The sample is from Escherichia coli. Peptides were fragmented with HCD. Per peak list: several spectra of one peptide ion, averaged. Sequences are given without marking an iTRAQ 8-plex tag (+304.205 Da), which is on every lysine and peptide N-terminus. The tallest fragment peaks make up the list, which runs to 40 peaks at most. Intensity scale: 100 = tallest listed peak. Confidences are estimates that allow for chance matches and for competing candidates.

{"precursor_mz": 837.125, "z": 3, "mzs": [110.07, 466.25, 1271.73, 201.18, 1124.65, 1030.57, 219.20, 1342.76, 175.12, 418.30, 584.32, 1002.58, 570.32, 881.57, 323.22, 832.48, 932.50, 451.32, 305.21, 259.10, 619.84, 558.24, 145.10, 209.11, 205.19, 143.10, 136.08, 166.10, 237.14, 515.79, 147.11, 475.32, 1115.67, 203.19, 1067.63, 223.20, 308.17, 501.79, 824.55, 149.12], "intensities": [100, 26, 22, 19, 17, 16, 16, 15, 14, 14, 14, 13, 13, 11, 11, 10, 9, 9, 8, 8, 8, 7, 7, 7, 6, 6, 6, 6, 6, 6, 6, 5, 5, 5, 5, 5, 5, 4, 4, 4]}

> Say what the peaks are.
110.07 → imm H
175.12 → y1
209.11 → HA internal
237.14 → VH internal
305.21 → whole tag
308.17 → VHA internal
418.30 → b1
466.25 → b6++
475.32 → b2
515.79 → b7++
584.32 → b8++
619.84 → b9++
824.55 → y8
881.57 → y9
1002.58 → a7
1030.57 → b7
1067.63 → y11
1124.65 → y12
1271.73 → y13
1342.76 → y14

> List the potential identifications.
IGHGFDVHAFGGEGPIIIGGVR
Confidence in the match: 99%
Also possible: nothing close

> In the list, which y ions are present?
y1, y8, y9, y11, y12, y13 and y14.